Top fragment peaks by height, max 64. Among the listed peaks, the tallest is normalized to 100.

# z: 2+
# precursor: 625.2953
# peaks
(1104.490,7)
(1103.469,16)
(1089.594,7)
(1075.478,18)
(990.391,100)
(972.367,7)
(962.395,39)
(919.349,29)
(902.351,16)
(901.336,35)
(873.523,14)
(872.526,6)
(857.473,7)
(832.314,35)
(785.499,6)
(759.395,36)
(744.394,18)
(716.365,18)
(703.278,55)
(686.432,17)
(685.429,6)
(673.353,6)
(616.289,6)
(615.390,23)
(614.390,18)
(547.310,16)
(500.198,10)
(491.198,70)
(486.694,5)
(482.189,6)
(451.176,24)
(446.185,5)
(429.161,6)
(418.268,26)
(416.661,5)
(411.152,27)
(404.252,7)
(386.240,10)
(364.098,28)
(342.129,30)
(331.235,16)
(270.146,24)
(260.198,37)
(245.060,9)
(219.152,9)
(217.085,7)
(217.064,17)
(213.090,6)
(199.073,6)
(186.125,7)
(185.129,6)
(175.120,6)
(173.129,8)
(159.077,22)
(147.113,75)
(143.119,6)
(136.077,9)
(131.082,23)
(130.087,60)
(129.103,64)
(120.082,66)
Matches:
* M[+15.9949]D[-18.0106]FVPDESAIK, good
Chemical formula: C55H84N12O19S | Calculated mass: 1248.5696 Da | Precursor error: +5.1 ppm | Explained intensity: 71% | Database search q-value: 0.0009 | Measured neutral mass: 1248.576 Da | Residues whose order the peaks leave open: M1-D2, F3-V4, P5-D6
Assignments:
y1: 147.113
y2: 260.198
y3: 331.235
y4: 418.268
y5: 547.310
y7: 759.395
b2: 245.060
b4: 491.198
b6: 703.278
b7: 832.314
b8: 919.349
b9: 990.391
b10: 1103.469
y1-H2O: 129.103
y1-NH3: 130.087
b8-H2O: 901.336
a2: 217.064
a9: 962.395
a10: 1075.478
precursor-H2O(2+): 616.289
int(SA-CO): 131.082
int(SA): 159.077
int(AI): 185.129
int(PD): 213.090
int(PDE): 342.129
int(PDES): 429.161
int(PDESA): 500.198
F immonium: 120.082

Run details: In terms of species, the sample is from Arabidopsis thaliana. Recorded for this sample: strain: Col-0; genotype: wild type; material: seedlings (cotyledons); treatment: lincomycin; time: 6 days after sowing; extract: soluble protein fraction. Proteins were proteolysed with trypsin. The spectra were recorded on Q Exactive.